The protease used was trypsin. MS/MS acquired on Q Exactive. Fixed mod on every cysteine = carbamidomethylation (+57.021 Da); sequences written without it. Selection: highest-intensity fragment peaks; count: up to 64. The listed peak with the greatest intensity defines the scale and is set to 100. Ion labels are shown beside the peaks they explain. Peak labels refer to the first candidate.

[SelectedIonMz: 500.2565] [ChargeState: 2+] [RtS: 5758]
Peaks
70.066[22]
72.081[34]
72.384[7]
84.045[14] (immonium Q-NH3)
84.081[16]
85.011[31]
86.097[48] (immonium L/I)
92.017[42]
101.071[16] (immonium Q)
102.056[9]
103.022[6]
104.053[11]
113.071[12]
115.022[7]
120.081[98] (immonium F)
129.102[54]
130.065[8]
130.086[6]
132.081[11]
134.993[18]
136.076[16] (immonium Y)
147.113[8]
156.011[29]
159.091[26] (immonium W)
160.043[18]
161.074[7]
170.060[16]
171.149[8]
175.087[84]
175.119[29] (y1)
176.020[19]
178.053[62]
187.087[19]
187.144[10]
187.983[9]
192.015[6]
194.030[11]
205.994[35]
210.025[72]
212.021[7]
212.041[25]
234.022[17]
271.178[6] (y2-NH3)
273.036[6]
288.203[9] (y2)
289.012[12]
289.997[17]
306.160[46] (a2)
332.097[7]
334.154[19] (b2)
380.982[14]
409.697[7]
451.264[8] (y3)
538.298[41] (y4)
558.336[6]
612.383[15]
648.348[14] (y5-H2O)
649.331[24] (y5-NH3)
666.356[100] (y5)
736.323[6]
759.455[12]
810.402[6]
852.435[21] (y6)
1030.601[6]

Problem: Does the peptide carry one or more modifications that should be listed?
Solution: No reportable modification.

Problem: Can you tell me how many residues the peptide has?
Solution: 7 amino acid residues.

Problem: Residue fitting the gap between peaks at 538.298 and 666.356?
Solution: The peaks are 128.058 apart, matching glutamine (Q) with residue mass 128.059.

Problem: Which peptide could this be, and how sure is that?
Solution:
1) FWQSYIR	99%

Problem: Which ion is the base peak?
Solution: For m/z 666.356, the assignment is y5: the last 5 residues (QSYIR), charge 1+.